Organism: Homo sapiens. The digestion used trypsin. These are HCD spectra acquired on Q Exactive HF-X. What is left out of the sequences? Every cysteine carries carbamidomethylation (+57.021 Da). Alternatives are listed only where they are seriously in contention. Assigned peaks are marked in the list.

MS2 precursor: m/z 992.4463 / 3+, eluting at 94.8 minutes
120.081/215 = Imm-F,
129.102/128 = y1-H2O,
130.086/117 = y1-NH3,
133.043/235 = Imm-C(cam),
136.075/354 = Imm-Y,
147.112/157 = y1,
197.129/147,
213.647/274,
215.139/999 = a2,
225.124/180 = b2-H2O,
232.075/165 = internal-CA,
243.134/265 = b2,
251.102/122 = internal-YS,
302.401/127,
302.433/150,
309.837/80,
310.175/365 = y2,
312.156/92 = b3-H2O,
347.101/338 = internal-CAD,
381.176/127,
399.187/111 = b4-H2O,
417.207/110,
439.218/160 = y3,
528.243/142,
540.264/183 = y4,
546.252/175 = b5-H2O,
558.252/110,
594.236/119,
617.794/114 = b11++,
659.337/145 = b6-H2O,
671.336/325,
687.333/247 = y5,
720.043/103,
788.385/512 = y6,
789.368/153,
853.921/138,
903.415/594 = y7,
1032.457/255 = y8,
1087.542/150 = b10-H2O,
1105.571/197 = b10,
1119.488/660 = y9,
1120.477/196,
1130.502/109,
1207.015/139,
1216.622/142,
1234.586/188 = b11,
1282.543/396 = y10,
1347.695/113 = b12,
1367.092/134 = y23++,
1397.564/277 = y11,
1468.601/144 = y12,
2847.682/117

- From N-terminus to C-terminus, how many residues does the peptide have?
  Peptide length = 25 residues.

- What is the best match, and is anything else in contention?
  ELSSFIDKGQELCADYSEN[+0.9840]TFTEYK (probable)

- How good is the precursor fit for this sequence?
  Computed m/z 992.4428, giving +3.5 ppm error.

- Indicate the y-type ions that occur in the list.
  y1, y2, y3, y4, y5, y6, y7, y8, y9, y10, y11, y12 and y23.